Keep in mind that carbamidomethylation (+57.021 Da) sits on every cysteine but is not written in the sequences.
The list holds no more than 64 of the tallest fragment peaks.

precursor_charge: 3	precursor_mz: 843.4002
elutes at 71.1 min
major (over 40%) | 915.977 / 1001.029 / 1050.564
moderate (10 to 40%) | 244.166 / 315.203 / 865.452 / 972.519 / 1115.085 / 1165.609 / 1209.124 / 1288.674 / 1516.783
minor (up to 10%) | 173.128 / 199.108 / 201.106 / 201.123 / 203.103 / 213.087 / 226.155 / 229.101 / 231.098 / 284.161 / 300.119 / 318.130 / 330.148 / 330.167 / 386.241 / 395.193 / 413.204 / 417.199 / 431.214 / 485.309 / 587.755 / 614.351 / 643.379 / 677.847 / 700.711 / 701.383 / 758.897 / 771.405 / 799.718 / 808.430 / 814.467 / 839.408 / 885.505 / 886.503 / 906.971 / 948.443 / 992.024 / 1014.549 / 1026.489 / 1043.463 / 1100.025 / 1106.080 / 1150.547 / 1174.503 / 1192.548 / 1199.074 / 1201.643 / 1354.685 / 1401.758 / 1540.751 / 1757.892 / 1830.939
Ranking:
* MPTFGVSMHGEPNEEASLEVAAPK (firm)
Mods: none
Precursor error: +2.6 ppm
Share of listed intensity explained: 27%
Cleavages seen: 16 of 23
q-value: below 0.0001
Peak labels: y2 244.166, y3 315.203, y4 386.241, y5 485.309, y6 614.351, y8 814.467, y9 885.505, y10 1014.549, y13 1354.685, y13++ 677.847, y15 1540.751, y16++ 839.408, y18++ 948.443, y20++ 1026.489, y21++ 1100.025, y22++ 1150.547, y23++ 1199.074, y23+++ 799.718, b2 229.101, b3 330.148, b11 1174.503, b11++ 587.755, y2-H2O 226.155, a2 201.106, int(SLE) 330.167
Probably co-isolated: ISTEVGITNVDLSTVDKDQSIAPK [z=3] - b2 201.123, b4 431.214, y6 643.379, y8 886.503, y11 1201.643, y12 1288.674, y13 1401.758, y14 1516.783, y17 1830.939

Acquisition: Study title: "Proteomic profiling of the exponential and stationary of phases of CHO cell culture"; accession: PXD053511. The sample was taken from Cricetulus griseus. Experimental condition: strain: CHO-K1GS (non-antibody producing); material: cell pellet; medium: CD FortiCHO with 4 mM L-glutamine; treatment: cycloheximide before harvest; dose: 100 µg/ml for 5 min; time: 96 h (exponential phase). The peptides result from digestion with trypsin. Peptides were fragmented with HCD and the spectra were recorded on Orbitrap Eclipse.